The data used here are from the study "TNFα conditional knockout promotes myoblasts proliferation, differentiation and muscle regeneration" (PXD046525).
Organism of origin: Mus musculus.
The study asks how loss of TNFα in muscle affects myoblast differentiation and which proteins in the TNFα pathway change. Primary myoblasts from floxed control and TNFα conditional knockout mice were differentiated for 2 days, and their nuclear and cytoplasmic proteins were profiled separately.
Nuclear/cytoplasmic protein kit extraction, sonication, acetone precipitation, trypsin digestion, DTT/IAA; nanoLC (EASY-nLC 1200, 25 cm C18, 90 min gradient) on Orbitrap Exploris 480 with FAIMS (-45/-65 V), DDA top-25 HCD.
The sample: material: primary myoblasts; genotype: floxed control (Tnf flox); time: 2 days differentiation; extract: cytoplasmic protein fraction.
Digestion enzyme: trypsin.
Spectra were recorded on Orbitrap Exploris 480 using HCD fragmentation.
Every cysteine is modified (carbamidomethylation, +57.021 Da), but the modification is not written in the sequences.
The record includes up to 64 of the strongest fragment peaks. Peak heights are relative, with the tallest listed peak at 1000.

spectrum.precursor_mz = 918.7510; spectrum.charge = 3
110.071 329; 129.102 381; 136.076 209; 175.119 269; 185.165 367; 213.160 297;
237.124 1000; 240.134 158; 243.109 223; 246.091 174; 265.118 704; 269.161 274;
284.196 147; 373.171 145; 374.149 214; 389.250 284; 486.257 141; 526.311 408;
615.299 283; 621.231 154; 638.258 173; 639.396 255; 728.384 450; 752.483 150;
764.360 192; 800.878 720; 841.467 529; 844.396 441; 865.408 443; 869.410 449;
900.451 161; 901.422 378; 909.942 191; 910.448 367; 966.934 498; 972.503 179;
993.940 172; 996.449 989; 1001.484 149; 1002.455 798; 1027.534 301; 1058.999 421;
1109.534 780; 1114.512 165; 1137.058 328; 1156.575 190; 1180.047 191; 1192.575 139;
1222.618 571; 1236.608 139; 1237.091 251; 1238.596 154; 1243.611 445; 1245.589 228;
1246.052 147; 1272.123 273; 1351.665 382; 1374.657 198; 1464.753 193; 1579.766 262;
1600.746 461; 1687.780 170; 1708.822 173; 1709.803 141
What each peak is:
y1: 175.119
y3: 389.250
y4: 526.311
y5: 639.396
y6: 752.483
y8: 1027.534
y9: 1156.575
y10: 1243.611
y11: 1374.657
y13: 1600.746
y13 2+: 800.878
y14: 1687.780
y14 2+: 844.396
y15 2+: 901.422
y16 2+: 966.934
y17 2+: 1002.455
y18 2+: 1058.999
y20 2+: 1180.047
b2: 265.118
b5: 638.258
y17-NH3 2+: 993.940
y19-NH3 2+: 1114.512
b5-NH3: 621.231
a2: 237.124
internal NQ: 243.109
internal MN: 246.091
internal MNQ: 374.149
immonium H: 110.071
immonium Y: 136.076
Matches:
  TYMNQLAMNSPEMSECDILHTLR | almost certain
Modified residues: only the fixed ones; Molecular formula: C114H184N32O39S4; Cleavages seen: 17 of 22; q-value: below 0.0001; Protein match: E3 ubiquitin-protein ligase UBR4 (Ubr4, A2AN08); Residues the ladder does not order: T1-Y2, N4-Q5, P11-E12, C16-D17, T21-L22